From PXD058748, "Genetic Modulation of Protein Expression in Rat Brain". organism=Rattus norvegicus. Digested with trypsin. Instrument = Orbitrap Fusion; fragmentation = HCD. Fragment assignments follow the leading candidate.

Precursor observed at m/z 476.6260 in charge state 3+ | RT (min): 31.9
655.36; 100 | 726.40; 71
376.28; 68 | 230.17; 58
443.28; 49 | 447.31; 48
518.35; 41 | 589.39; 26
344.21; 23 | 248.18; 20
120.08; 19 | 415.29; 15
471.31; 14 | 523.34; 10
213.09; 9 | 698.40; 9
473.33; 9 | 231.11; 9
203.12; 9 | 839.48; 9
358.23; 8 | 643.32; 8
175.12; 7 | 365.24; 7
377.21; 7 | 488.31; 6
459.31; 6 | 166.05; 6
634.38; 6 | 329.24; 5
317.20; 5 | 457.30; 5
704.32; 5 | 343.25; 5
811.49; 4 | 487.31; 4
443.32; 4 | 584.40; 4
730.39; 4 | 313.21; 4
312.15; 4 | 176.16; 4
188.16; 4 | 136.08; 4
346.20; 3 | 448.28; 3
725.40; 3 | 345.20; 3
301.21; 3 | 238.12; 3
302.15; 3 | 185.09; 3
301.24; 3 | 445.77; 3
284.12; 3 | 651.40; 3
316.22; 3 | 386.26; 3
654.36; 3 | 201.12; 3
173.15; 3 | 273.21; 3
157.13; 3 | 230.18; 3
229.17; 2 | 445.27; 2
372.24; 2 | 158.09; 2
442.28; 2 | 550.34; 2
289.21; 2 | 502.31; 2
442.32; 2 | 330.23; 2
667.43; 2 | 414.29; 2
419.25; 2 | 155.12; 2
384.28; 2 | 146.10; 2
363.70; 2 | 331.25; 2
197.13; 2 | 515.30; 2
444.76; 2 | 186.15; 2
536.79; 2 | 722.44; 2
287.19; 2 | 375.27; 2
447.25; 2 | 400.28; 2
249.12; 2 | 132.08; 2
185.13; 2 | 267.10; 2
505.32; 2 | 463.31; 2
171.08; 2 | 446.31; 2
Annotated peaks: y1 +K(tmt) at 376.28 | y2 +A at 447.31 | y3 +A at 518.35 | y4 +A at 589.39 | b1 +(tmt)-N at 344.21 | b2 +V at 443.28 | b4 +PD at 655.36 | b5 +A at 726.40 | b6 +L at 839.48 | a1 at 316.22 | a2 at 415.29 | a5 at 698.40 | a6 at 811.49 | int(AL-CO) at 157.13 | int(PD-CO) at 185.09 | int(AL) at 185.13 | int(VP) at 197.13 | int(PD) at 213.09 | int(PDA) at 284.12 | int(VPD) at 312.15 | tag ion at 230.17
Possible sequences:
- (tmt)-NVPDALAAAK(tmt), very high, 99%
PTMs: a TMT 6/10/11-plex tag on the N-terminus and a TMT 6/10/11-plex tag on K10
Calculated monoisotopic mass: 1426.8550 Da
Precursor error: +0.8 ppm
Bond coverage: 8 of 9
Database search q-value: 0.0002
Neutral mass: 1426.856 Da
Stretches of unproven order: P3-D4